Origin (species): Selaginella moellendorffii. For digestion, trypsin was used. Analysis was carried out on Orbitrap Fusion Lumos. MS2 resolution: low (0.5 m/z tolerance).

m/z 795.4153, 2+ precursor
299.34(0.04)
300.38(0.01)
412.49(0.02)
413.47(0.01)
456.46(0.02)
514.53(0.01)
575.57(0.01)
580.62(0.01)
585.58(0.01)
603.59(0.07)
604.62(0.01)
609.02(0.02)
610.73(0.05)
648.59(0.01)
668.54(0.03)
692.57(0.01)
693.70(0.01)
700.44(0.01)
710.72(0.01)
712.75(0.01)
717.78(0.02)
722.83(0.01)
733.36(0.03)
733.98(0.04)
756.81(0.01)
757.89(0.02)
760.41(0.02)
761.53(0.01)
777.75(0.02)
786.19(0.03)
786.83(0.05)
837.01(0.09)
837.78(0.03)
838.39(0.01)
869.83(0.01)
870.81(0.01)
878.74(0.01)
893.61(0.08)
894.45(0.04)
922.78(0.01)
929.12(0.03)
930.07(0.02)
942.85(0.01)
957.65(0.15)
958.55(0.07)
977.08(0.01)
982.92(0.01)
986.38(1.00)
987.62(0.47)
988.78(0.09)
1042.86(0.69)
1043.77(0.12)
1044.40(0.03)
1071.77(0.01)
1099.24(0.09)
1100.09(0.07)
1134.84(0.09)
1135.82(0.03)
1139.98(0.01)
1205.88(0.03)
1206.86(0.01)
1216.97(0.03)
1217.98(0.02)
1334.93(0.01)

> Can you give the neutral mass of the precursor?
1588.816 Da, which is the difference m/z − 1.00728 multiplied by 2.

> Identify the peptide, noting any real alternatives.
1) GVVEAFPELESSLGR | firm, 99%

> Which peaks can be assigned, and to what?
786.83 -> p-H2O++; 1134.84 -> y10; 1135.82 -> y10 isotope; 1205.88 -> y11; 1206.86 -> y11 isotope